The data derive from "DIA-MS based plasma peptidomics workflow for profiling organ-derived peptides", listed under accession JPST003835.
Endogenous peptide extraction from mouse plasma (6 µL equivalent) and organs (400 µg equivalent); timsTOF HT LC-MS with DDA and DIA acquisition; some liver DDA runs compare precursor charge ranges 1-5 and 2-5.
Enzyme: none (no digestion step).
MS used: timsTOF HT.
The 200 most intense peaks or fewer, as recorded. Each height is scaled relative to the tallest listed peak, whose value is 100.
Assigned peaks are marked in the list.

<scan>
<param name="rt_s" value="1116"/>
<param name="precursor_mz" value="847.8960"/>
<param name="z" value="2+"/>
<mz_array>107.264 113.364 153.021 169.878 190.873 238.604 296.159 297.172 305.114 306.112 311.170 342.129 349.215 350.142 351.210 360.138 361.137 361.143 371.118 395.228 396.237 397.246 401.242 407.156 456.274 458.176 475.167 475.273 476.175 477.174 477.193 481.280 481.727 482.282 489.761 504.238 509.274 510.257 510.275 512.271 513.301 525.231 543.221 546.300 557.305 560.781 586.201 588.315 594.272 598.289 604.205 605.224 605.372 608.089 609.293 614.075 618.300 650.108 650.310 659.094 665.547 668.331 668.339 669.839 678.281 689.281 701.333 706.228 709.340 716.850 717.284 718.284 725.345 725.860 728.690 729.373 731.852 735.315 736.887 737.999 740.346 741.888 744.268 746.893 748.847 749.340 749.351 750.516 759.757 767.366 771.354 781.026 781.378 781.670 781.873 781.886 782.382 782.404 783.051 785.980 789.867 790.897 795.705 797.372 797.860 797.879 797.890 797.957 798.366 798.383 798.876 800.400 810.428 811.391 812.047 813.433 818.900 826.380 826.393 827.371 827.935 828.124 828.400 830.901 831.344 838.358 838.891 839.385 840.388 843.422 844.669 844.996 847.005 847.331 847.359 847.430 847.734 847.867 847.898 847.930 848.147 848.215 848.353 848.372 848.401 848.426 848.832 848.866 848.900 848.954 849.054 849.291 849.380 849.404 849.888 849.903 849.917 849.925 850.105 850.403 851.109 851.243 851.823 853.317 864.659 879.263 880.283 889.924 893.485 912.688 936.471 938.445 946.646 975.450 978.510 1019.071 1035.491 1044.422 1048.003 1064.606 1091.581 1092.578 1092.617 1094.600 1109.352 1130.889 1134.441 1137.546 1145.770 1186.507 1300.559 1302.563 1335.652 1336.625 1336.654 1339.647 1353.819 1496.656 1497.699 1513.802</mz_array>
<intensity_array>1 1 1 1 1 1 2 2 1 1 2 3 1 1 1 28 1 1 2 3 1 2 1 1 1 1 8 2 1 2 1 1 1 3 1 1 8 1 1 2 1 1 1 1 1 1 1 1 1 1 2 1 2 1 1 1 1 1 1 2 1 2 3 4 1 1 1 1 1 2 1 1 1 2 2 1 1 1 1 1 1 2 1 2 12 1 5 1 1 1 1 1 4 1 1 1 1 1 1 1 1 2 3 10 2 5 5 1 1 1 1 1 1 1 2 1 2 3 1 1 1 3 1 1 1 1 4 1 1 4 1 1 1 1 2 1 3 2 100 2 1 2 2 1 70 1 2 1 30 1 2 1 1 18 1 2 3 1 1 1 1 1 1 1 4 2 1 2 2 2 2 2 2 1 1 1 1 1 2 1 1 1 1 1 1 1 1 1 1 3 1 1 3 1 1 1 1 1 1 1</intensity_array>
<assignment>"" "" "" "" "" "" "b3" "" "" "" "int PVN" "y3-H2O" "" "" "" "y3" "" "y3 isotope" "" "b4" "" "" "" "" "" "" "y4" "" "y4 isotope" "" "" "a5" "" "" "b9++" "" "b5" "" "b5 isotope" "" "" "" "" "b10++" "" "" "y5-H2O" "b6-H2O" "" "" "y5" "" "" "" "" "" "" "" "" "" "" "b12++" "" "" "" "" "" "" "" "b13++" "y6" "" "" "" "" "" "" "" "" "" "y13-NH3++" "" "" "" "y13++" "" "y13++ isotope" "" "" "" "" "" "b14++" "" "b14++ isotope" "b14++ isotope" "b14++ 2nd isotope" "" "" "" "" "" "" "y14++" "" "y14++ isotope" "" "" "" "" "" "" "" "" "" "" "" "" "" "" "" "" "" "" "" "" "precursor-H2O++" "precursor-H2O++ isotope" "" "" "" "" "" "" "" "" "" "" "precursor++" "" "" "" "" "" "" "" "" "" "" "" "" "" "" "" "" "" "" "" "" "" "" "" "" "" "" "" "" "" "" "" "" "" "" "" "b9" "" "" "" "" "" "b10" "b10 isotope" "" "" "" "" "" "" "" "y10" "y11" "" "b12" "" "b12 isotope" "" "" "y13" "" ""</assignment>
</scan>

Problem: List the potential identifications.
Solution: TPPVNPSREIEDPED (near certain, 99%)